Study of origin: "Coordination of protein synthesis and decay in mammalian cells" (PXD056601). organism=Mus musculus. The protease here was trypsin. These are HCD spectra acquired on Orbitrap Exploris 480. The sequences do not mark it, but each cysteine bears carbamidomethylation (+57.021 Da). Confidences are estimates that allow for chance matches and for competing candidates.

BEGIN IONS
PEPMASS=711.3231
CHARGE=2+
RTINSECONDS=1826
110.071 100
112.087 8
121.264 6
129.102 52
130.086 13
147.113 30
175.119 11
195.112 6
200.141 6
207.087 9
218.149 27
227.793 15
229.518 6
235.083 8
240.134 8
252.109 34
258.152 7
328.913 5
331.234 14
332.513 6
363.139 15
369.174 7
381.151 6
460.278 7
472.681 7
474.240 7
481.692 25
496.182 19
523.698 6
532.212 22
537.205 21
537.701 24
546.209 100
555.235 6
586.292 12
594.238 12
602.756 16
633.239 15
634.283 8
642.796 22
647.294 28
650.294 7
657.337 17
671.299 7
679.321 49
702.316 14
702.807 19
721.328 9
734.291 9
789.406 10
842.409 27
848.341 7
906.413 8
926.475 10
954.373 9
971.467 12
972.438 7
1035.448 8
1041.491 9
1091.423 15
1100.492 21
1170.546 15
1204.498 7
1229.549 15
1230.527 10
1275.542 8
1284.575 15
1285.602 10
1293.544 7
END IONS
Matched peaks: 110.071: Imm-H, 129.102: y1-18, 130.086: y1-17, 147.113: y1, 200.141: y2-18, 218.149: y2, 235.083: b2-17, 252.109: b2, 331.234: y3, 363.139: b3-18, 381.151: b3, 460.278: y4, 472.681: b8-18^2, 481.692: b8^2, 496.182: b4, 537.205: b9-18^2, 537.701: b9-17^2, 546.209: b9^2, 594.238: b10-17^2, 602.756: b10^2, 633.239: b5, 634.283: y11-17^2, 642.796: y11^2, 702.316: p-18^2, 702.807: p-17^2, 734.291: b6, 789.406: y7, 848.341: b7, 926.475: y8, 1041.491: y9, 1091.423: b9, 1170.546: y10, 1204.498: b10, 1275.542: b11, 1284.575: y11
Best candidate: HNEDHTNNELAK - secure
Calculated monoisotopic mass: 1420.6331 Da; Precursor error: -1.0 ppm; Bond coverage: 11 of 11; Source protein: Activating signal cointegrator 1 complex subunit 3 (Ascc3, E9PZJ8); Protein positions: 1863-1874; Protein's organism: Mus musculus